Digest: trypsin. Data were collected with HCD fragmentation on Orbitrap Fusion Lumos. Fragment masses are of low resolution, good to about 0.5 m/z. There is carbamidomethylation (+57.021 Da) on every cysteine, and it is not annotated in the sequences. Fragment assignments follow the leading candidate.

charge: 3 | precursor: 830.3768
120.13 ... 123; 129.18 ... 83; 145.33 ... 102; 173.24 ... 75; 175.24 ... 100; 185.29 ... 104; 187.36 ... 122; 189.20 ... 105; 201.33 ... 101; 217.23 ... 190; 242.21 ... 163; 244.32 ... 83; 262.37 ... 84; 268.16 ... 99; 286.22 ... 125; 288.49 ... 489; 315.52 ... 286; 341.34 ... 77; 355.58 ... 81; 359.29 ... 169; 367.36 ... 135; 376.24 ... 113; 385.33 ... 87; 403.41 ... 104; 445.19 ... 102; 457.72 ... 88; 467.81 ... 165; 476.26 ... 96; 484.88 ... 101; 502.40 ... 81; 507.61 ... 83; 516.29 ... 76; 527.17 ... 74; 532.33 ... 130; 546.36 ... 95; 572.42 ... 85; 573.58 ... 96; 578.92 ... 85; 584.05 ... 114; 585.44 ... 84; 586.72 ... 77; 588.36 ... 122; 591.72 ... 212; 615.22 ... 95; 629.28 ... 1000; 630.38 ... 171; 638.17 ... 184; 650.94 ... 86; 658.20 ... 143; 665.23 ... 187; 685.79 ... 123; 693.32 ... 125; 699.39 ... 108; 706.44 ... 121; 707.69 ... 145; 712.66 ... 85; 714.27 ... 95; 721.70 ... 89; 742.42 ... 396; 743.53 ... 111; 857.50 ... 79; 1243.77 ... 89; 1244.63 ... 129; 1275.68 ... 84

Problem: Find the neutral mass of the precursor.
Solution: 2488.109 Da, calculated as (m/z − 1.00728) × 3.

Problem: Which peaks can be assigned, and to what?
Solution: {"175.24": "y1 +R", "288.49": "y2 +L", "403.41": "y3 +D", "532.33": "y4 +E", "629.28": "y5 +P", "742.42": "y6 +L", "857.50": "y7 +D", "1243.77": "y11", "658.20": "y12^2 +A", "714.27": "y13^2 +L", "217.23": "b2 +SE", "693.32": "b6", "385.33": "y3-H2O", "445.19": "b4-H2O", "189.20": "a2", "630.38": "y5 iso1", "743.53": "y6 iso1"}

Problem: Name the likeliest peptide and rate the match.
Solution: SEMDETQIQLAGDDVDLPEDLR
ID confidence: 90%

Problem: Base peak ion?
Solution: m/z 629.28: y5, the last 5 residues (PEDLR), charge 1+.

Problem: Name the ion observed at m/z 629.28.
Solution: Peak m/z 629.28 -> y5: the last 5 residues (PEDLR), charge 1+.

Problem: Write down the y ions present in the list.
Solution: y1, y2, y3, y4, y5, y6, y7, y11, y12 and y13.

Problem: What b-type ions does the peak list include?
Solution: b2 and b6.